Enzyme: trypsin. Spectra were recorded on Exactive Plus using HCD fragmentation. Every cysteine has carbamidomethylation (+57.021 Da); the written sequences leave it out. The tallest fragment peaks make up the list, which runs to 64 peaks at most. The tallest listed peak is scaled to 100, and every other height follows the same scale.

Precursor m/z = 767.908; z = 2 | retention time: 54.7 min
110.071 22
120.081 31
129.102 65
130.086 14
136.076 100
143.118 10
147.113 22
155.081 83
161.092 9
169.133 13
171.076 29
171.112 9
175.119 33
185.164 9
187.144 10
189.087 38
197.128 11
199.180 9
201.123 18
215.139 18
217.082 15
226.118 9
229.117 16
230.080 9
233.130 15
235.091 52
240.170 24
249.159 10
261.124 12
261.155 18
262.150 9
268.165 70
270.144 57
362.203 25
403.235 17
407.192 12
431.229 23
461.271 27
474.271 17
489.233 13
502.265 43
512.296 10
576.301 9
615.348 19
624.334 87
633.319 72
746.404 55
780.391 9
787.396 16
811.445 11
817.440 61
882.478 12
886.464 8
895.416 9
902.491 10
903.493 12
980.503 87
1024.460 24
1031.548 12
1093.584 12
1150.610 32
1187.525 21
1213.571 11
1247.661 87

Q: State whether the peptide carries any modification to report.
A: None to report.

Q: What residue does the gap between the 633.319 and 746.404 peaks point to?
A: The observed gap, 113.085, agrees with the residue mass of leucine or isoleucine (L/I), 113.084.

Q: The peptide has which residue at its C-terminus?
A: K, that is, lysine.

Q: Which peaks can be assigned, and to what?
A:
147.113	y1 +K
261.155	y2 +N
362.203	y3 +T
461.271	y4 +V
576.301	y5 +D
633.319	y6 +G
746.404	y7 +I
817.440	y8 +A
980.503	y9 +Y
1093.584	y10 +I
1150.610	y11 +G
1247.661	y12 +P
624.334	y12^2
189.087	b2 +TS
902.491	b9
129.102	y1-H2O
130.086	y1-NH3
171.076	b2-H2O
270.144	b3-H2O
161.092	a2
143.118	GI-CO internal
155.081	PG internal
169.133	VP-CO internal
171.112	GI internal
197.128	VP internal
201.123	VT internal
268.165	PGI internal
431.229	PGIY internal
502.265	PGIYA internal
615.348	PGIYAI internal
136.076	Imm-Y

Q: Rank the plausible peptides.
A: TSVPGIYAIGDVTNK (prob. 0.99)

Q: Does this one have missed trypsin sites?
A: None present.